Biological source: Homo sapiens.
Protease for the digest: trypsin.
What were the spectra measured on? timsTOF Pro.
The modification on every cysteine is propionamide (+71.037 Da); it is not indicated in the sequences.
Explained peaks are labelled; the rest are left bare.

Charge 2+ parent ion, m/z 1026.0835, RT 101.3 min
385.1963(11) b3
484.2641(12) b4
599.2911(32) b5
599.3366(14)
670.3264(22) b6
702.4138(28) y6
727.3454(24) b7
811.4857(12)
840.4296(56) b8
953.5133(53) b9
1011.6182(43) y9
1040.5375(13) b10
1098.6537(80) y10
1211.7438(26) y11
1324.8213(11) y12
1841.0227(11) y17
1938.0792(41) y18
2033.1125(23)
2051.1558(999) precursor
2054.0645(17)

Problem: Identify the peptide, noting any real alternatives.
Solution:
1. IPCVDAGLISPLVQLLNSK - firm

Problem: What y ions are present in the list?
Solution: y6, y9, y10, y11, y12, y17 and y18.

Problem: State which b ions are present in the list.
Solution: b3, b4, b5, b6, b7, b8, b9 and b10.

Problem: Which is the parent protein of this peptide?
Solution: Rap1 GTPase-GDP dissociation stimulator 1 (RAP1GDS1, P52306), residues 83 to 101.